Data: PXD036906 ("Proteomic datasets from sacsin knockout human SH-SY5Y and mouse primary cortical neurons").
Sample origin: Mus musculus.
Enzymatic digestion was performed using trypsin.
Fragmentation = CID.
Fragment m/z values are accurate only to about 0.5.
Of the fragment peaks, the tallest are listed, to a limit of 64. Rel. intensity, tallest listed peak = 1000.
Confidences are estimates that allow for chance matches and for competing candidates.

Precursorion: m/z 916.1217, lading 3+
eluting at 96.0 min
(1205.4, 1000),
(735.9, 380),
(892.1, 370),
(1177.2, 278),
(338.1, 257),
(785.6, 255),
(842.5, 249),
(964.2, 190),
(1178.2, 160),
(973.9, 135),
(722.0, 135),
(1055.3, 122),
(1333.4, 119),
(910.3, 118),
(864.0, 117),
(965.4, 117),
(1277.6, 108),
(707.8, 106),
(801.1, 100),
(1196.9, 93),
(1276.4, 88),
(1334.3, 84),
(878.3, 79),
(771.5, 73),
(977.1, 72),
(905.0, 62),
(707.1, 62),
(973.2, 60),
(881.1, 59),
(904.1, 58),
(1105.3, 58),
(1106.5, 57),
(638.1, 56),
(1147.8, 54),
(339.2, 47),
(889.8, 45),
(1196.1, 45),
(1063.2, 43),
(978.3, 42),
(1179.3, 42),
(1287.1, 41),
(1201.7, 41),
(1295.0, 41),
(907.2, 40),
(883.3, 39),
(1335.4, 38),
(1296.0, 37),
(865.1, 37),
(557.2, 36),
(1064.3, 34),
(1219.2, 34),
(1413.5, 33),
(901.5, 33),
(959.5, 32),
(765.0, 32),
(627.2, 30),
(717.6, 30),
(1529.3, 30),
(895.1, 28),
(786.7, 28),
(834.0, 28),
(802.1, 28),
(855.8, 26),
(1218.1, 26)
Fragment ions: 338.1 -> y2, 557.2 -> b3, 638.1 -> y5, 707.8 -> y11^2, 735.9 -> b10^2, 785.6 -> b11^2, 801.1 -> y6, 802.1 -> y6 isotope, 842.5 -> b12^2, 864.0 -> b5, 865.1 -> b5 isotope, 892.1 -> b13^2, 910.3 -> prec-18^3, 964.2 -> y7, 965.4 -> y7 isotope, 973.9 -> b14^2, 977.1 -> b6, 1055.3 -> b15^2, 1063.2 -> y8, 1064.3 -> y8 isotope, 1105.3 -> b7, 1177.2 -> y9, 1178.2 -> y9 isotope, 1205.4 -> b18^2, 1276.4 -> y10, 1277.6 -> b19-18^2, 1333.4 -> b9, 1334.3 -> b9 isotope, 1413.5 -> y11
Putative IDs: {"[+229.1629]-DLVC[+57.0215]FLQLDHVNVYYGQDYR": "99%"}
Theoretical neutral mass: 2745.3424 Da | Mass error: +0.3 ppm | Bonds covered: 12 of 19 | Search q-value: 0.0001 | From protein: Ras association (RalGDS/AF-6) and pleckstrin homology domains 1 (Raph1, F2Z3U3) | Position in protein: 439-458 | Organism: Mus musculus | Stretches of unproven order: D1-V3, C4-F5, L8-D9, G16-D18, Y19-R20